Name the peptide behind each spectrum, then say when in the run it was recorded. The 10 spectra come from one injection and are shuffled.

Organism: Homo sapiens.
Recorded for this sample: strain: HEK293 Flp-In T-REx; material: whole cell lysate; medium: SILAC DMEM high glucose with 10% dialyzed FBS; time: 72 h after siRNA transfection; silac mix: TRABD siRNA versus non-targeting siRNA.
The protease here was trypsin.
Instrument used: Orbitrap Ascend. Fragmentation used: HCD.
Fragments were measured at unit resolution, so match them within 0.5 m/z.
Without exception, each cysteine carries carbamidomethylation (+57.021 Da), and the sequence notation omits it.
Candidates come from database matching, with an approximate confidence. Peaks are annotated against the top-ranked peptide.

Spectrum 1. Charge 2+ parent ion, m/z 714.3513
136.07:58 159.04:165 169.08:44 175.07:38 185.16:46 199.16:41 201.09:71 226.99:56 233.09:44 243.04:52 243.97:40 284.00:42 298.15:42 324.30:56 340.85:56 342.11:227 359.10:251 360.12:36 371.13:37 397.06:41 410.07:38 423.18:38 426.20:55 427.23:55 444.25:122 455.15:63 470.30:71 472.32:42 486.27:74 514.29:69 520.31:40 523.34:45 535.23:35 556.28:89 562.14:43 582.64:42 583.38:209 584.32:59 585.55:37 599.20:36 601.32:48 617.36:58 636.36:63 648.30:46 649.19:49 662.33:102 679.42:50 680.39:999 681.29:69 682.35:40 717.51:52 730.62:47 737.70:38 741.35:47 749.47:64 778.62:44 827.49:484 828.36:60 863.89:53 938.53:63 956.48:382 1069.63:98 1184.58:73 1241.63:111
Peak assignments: 680.39: y6 | 827.49: y7 | 956.48: y8 | 359.10: b3 | 342.11: b3-NH3 | 583.38: y5 | 444.25: a4 | 1241.63: y11 | 662.33: y6-H2O | 1069.63: y9 | 486.27: y4 | 1184.58: y10 | 681.29: y6+i | 938.53: y8-H2O | 828.36: y7+i | 584.32: y5+i | 601.32: b5 | 185.16: y1 | 472.32: b4 | 371.13: y3-H2O | 360.12: b3+i
Candidate: WGDIEFPPPFGR[Label:13C(6)15N(4)]
How sure: very strong
Not ruled out: none close
RT: 66.5 min

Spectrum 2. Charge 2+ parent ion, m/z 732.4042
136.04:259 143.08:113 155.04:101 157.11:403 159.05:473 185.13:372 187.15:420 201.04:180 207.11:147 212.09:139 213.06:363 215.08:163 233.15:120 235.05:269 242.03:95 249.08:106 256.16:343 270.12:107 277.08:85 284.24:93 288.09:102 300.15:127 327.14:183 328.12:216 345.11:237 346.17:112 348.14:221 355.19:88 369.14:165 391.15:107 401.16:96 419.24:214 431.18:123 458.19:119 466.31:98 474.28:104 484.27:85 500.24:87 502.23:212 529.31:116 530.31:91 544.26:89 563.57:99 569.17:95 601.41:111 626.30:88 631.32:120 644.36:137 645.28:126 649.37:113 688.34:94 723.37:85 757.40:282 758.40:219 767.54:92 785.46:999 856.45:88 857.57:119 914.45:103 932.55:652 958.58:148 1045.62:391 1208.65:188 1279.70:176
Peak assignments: 785.46: y7 | 932.55: y8 | 157.11: a2 | 1045.62: y9 | 185.13: b2 | 256.16: b3 | 136.04: immonium Y | 419.24: b4 | 1208.65: y10 | 1279.70: y11 | 431.18: y3 | 601.41: y5 | 391.15: a4 | 914.45: y8-H2O | 155.04: y1 | 401.16: b4-H2O | 688.34: y6 | 284.24: y2 | 544.26: y4 | 723.37: p-H2O²⁺
Candidate: AIAYLFPSGLFEK[Label:13C(6)15N(2)]
How sure: very strong
Not ruled out: none close
RT: 68.3 min

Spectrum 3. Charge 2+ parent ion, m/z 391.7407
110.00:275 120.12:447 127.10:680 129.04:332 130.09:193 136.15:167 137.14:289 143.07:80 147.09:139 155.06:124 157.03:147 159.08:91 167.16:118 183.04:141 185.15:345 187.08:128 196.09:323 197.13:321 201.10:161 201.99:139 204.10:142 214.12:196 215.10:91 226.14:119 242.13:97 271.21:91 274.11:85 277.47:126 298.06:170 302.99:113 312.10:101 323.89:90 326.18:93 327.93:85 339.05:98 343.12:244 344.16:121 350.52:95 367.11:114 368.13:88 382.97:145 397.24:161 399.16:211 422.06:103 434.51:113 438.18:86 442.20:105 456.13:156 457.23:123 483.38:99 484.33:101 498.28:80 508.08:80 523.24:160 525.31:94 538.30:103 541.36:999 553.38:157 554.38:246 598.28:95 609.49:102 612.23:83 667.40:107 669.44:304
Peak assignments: 541.36: y5 | 185.15: y1 | 214.12: a2 | 298.06: y2 | 397.24: y3 | 382.97: p-H2O²⁺ | 167.16: y1-H2O | 484.33: y4 | 242.13: b2 | 598.28: b6 | 271.21: a3 or y5²⁺
Candidate: QIGSVIR[Label:13C(6)15N(4)]
How sure: very strong
Not ruled out: none close
RT: 24.6 min

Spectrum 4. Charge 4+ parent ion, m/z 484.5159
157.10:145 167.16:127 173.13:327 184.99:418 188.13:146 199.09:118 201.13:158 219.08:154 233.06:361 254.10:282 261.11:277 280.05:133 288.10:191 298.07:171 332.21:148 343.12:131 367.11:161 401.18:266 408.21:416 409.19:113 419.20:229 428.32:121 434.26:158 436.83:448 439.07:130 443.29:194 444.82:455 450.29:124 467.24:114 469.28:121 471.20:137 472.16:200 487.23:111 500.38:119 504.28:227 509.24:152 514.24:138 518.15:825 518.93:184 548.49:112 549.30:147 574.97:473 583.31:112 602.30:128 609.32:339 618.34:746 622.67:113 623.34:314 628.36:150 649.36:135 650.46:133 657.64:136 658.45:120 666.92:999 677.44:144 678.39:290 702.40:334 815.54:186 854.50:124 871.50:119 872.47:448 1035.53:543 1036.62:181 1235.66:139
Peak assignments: 666.92: y11²⁺ | 518.15: y8²⁺ | 618.34: y10²⁺ | 1035.53: y8 | 574.97: y9²⁺ | 444.82: y11³⁺ | 436.83: y7²⁺ | 872.47: y7 | 184.99: y1 | 408.21: y6²⁺ | 233.06: a2 | 702.40: y12²⁺ | 678.39: y5 | 261.11: b2 | 401.18: b4-H2O | 419.20: b4 | 504.28: a5 | 815.54: y6 | 1036.62: y8+i | 434.26: y3 | 332.21: b3 | 549.30: y4 | 1235.66: y10 | 514.24: b5-H2O | 167.16: y1-H2O | 854.50: y7-H2O
Candidate: IFASIAPSIYGHEDIK[Label:13C(6)15N(2)]R[Label:13C(6)15N(4)]
How sure: very strong
Not ruled out: none close
RT: 52.8 min

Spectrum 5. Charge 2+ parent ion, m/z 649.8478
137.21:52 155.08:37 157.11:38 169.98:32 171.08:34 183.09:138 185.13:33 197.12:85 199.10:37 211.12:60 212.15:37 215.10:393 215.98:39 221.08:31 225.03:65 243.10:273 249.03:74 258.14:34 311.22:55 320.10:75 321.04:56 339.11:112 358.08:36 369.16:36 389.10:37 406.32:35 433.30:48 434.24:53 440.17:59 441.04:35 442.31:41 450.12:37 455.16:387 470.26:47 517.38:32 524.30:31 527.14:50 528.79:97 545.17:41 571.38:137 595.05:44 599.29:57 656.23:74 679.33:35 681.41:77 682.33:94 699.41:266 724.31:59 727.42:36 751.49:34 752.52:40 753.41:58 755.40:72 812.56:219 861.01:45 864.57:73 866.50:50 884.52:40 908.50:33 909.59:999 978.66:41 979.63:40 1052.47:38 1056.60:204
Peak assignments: 909.59: y8 | 215.10: a2 | 455.16: y8²⁺ | 243.10: b2 | 699.41: y6 | 812.56: y7 | 1056.60: y9 | 571.38: y5 | 528.79: y9²⁺ | 682.33: y6-NH3 | 681.41: y6-H2O | 225.03: b2-H2O | 440.17: y4 | 311.22: y3 | 137.21: y1-H2O | 155.08: y1
Candidate: ELFPIQMEGVK[Label:13C(6)15N(2)]
How sure: very strong
Not ruled out: none close
RT: 61.1 min

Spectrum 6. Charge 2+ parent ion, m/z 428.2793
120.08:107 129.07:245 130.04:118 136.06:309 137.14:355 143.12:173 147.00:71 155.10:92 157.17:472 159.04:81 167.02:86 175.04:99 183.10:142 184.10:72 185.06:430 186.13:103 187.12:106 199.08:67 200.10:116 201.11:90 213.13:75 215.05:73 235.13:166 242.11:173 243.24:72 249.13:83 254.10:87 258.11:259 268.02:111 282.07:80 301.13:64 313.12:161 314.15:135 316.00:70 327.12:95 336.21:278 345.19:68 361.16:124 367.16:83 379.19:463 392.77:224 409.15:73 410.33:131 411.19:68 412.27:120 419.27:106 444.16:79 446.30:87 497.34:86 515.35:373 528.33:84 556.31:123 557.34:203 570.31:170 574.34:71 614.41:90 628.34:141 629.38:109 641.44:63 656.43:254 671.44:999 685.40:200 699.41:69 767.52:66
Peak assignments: 671.44: y6 | 157.17: a2 | 379.19: y3 | 185.06: y1 or b2 | 515.35: y4 | 336.21: y6²⁺ or b7²⁺ | 258.11: y4²⁺ | 392.77: y7²⁺ | 557.34: b6-NH3 | 242.11: b3 | 361.16: y3-H2O | 556.31: b6-H2O | 419.27: p-H2O²⁺ | 614.41: y5 | 167.02: b2-H2O or y1-H2O | 282.07: y2 | 574.34: b6 | 767.52: y7-NH3
Candidate: AIGVK[Label:13C(6)15N(2)]PPR[Label:13C(6)15N(4)]
How sure: very strong
Not ruled out: none close
RT: 21.4 min

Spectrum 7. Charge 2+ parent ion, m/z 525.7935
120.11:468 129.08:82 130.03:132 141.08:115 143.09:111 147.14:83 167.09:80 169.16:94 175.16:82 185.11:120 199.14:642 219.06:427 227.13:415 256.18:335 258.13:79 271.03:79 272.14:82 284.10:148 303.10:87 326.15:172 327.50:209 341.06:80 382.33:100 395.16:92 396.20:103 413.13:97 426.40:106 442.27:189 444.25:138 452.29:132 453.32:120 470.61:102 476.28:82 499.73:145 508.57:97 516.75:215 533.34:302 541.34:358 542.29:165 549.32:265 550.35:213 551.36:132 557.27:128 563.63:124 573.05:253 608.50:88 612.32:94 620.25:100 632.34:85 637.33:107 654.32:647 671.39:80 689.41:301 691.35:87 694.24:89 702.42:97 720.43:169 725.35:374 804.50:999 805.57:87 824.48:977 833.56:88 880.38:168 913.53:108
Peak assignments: 824.48: y8 | 654.32: y6 | 199.14: a2 | 227.13: b2 | 725.35: y7 | 256.18: y2 | 516.75: p-H2O²⁺ | 442.27: y4 | 326.15: b3 | 557.27: y5 | 185.11: y1 | 637.33: y6-NH3 | 476.28: b5-H2O | 167.09: y1-H2O
Candidate: LIVAPDADAR[Label:13C(6)15N(4)]
How sure: very strong
Not ruled out: none close
RT: 32.3 min

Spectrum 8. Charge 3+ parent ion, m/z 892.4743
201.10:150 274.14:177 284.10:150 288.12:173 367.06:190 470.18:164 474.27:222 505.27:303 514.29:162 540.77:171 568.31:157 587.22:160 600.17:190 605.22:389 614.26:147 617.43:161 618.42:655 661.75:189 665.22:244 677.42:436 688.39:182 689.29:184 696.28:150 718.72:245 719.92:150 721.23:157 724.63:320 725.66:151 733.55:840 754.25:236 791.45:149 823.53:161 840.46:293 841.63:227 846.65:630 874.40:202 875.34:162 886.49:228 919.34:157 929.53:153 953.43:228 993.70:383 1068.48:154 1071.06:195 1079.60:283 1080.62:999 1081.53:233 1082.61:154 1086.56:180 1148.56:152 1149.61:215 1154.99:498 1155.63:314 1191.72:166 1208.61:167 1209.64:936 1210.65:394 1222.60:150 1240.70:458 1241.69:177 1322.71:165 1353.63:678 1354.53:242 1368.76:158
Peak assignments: 1080.62: y9 | 1209.64: y10 | 733.55: y6 | 1353.63: b13 | 618.42: y5 | 846.65: y7 | 1154.99: y21²⁺ | 1240.70: b12 | 677.42: b13²⁺ | 1210.65: y10+i | 605.22: y10²⁺ | 993.70: y8 | 505.27: y4 | 840.46: b8 | 718.72: y12²⁺ | 1354.53: b13+i | 1081.53: y9+i | 886.49: p-H2O³⁺ | 953.43: b9 | 1071.06: y19²⁺ | 367.06: b3 or y6²⁺ | 1241.69: b12+i | 1191.72: y10-H2O | 1322.71: y11 | 1068.48: b10 | 1222.60: b12-H2O
Candidate: K[Label:13C(6)15N(2)]TEPATGFIDGDLIESFLDISR[Label:13C(6)15N(4)]PK[Label:13C(6)15N(2)]
How sure: very strong
Not ruled out: none close
RT: 73.0 min

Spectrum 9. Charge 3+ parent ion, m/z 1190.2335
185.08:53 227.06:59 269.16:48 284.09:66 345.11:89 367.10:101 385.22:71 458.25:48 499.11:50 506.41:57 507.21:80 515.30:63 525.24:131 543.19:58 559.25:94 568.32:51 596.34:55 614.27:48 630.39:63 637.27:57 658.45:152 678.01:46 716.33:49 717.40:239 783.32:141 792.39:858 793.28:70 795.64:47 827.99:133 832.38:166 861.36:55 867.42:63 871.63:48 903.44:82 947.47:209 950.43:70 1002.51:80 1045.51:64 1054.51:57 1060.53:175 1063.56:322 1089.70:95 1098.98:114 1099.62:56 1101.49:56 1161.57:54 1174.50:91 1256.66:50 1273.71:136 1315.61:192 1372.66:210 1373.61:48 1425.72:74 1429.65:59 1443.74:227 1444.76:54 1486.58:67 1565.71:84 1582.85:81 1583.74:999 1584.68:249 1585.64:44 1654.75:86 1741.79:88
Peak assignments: 1583.74: y16 | 792.39: y16²⁺ | 1063.56: y22²⁺ | 1584.68: y16+i | 717.40: y6 | 1443.74: b16 | 1372.66: y13 or b15 | 947.47: y8 | 1315.61: y12 | 1060.53: y9 | 832.38: y7 | 658.45: y12²⁺ | 1273.71: b14 | 827.99: y17²⁺ | 1098.98: y23²⁺ or b25²⁺ | 559.25: y4 | 1174.50: b13 | 345.11: y2 | 1741.79: y18 | 1654.75: y17 | 1565.71: y16-H2O | 950.43: y20²⁺ | 1486.58: y15 | 1045.51: b12 | 630.39: y5 | 1429.65: y14 | 637.27: b14²⁺ | 1054.51: y22-H2O²⁺ | 1161.57: y10 | 1444.76: b16+i | 871.63: y18²⁺ | 458.25: y3
Candidate: LASPSGSTSSGLEVVAPEGTSAPGGGPGTLDDSATICR[Label:13C(6)15N(4)]
How sure: very strong
Not ruled out: none close
RT: 58.3 min

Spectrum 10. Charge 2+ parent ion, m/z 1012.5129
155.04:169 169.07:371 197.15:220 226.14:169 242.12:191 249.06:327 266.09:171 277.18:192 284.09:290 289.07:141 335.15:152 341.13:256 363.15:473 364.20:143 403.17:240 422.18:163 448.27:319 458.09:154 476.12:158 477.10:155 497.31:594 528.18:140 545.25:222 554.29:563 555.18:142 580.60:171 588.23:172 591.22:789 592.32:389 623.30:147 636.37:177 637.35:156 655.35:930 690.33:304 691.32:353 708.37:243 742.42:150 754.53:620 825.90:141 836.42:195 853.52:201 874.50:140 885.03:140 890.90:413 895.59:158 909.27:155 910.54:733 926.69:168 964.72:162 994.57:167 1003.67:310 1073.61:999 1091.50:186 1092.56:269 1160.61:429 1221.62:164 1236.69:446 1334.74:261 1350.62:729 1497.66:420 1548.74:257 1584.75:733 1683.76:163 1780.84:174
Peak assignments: 1073.61: y11 | 655.35: y7 | 910.54: y10 | 1584.75: y15 | 1350.62: y13 | 754.53: y8 | 497.31: y5 | 554.29: y6 | 1236.69: y12 | 1497.66: y14 | 890.90: y17²⁺ | 1003.67: p-H2O²⁺ | 341.13: b4 | 853.52: y9 | 836.42: y9-NH3 | 242.12: y2 | 1780.84: y17 | 155.04: b2-H2O or y1 | 226.14: b3-H2O | 926.69: y18²⁺ | 422.18: b5-H2O | 1683.76: y16 or a17 | 555.18: y6+i
Candidate: ATAPVSFNYYGVVTGPSASK[Label:13C(6)15N(2)]
How sure: very strong
Not ruled out: none close
RT: 58.9 min